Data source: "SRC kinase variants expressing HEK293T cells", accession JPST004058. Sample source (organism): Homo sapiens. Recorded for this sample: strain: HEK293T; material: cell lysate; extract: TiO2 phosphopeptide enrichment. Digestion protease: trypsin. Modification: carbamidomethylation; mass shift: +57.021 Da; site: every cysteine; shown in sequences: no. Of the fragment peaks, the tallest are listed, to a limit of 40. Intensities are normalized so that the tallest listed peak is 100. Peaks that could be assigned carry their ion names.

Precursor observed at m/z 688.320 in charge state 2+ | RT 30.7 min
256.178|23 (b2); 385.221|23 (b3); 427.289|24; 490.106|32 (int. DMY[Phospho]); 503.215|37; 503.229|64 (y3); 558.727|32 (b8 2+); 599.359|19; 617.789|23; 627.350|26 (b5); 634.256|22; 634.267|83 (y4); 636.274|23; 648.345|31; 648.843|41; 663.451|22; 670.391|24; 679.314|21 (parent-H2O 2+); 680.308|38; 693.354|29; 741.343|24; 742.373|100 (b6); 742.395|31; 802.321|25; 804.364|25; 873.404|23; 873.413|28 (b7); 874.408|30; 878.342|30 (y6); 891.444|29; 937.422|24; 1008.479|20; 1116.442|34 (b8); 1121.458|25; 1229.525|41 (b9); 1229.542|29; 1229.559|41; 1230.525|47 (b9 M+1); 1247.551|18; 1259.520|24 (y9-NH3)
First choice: VRELEDMY[Phospho]LK
Conf.: confident
Runners-up: none
Calculated mass: 1374.6255 Da
Share of listed intensity explained: 47%
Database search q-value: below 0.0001
Taxon: Homo sapiens
Observed mass: 1374.625 Da
Order taken from the database: V1-R2